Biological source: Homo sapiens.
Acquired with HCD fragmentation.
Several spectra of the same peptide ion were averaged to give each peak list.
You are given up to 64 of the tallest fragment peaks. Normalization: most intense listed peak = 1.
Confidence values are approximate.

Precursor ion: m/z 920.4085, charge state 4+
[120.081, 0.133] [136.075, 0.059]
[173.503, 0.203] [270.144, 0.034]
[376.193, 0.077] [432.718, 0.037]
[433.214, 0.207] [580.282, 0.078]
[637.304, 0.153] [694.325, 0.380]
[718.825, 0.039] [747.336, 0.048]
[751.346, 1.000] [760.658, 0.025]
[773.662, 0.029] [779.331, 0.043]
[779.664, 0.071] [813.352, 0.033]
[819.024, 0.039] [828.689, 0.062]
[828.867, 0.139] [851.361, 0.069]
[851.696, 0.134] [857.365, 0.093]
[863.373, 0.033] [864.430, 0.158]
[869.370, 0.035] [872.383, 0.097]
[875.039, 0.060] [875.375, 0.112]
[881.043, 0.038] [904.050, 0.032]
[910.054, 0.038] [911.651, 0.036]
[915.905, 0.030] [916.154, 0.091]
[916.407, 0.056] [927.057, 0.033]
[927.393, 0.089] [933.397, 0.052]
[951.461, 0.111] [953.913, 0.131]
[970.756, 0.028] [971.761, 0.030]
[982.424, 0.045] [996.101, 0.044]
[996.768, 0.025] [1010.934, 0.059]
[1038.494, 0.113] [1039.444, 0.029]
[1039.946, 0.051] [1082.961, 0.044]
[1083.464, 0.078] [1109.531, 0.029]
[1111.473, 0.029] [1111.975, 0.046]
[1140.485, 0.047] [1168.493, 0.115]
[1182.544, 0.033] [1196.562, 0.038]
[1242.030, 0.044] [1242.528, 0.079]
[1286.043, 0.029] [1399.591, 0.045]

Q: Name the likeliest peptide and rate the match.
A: GGGSSRVC[+57.0215]GRGGGGSFGYSYGGGSGGGFSASSLGGGFGGGSR
ID confidence: near certain, 99%

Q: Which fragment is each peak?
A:
- y9+, 751.346
- y8+, 694.325
- y5+, 433.214
- y10+, 864.430
- y7+, 637.304
- b18++, 828.867
- imm F, 120.081
- b20++, 953.913
- b27++, 1168.493
- y12+, 1038.494
- y11+, 951.461
- b19++, 872.383
- b29+++, 857.365
- prec-NH3++++, 916.154
- b28++ 13C, 1242.528
- b24++ 13C, 1083.464
- y6+, 580.282
- y4+, 376.193
- b27+++ 13C, 779.664
- imm Y, 136.075
- b22++, 1010.934
- prec-NH3++++ 13C, 916.407
- b23++ 13C, 1039.946
- b17++, 747.336
- b25++ 13C, 1111.975
- b21++, 982.424
- b32-NH3++, 1399.591
- b24++, 1082.961
- b28++, 1242.030
- b27+++, 779.331
- b16++, 718.825
- b30+++, 881.043
- b31+++, 910.054
- y14+, 1196.562
- y10++, 432.718
- b19-H2O++, 863.373
- prec-H2O++++, 915.905
- y13+, 1109.531
- b25++, 1111.473
- b23++, 1039.444